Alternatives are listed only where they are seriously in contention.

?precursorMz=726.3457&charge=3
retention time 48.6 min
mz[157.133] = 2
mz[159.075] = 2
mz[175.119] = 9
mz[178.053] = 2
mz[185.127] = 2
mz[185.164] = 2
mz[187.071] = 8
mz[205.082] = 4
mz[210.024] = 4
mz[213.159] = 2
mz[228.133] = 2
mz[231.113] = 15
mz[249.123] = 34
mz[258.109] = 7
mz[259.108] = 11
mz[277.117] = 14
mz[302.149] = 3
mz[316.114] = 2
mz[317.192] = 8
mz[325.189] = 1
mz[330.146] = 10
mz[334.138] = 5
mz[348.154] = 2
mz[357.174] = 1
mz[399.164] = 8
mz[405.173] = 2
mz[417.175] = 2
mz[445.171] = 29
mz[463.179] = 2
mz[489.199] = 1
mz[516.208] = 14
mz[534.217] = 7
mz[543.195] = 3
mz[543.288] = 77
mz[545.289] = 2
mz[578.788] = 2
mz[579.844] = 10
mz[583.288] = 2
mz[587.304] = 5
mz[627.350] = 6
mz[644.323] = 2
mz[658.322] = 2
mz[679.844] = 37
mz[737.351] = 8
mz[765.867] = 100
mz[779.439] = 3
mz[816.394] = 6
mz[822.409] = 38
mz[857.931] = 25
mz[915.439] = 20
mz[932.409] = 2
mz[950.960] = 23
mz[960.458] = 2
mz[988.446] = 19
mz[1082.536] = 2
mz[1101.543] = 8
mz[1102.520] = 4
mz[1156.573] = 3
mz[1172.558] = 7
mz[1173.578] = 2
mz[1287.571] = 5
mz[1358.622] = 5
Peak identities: y1 +R 175.119, y3 +AA 317.192, y5 +PE 543.288, y10^2+ 587.304, y11^2+ +N 644.323, y12^2+ +A 679.844, y13^2+ +D 737.351, y14^2+ +G 765.867, y15^2+ +I 822.409, y16^2+ +A 857.931, y17^2+ +D 915.439, y18^2+ +A 950.960, b2 +EF 277.117, b3 +A 348.154, b4 +D 463.179, b5 +A 534.217, y8-NH3 960.458, y10-NH3 1156.573, y10-NH3^2+ 578.788, b2-H2O 259.108, b3-H2O 330.146, b4-H2O 445.171, b5-H2O 516.208, a2 249.123, int. AI-CO 157.133, int. AD-CO 159.075, int. AI 185.127, int. AD 187.071, int. ADA 258.109, int. FAD 334.138, int. DAIG 357.174, int. FADA 405.173
Putative peptide: EFADAIGDANPVYRDPEAAR
Estimated confidence: firm, 99%
Modified residues: none
Chemical formula: C94H141N27O33
Calculated mass: 2176.0185 Da
Error: -1.5 ppm
Explained intensity: 79%
Source protein: UPF0336 protein RAM_03005 (RAM_03005, A0A9R0NR38)
Stretches of unproven order: E1-F2, P11-D15, P16-E17

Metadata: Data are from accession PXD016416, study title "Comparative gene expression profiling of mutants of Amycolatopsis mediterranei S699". The sample is from Amycolatopsis mediterranei S699. enzyme=trypsin. Measured on Q Exactive.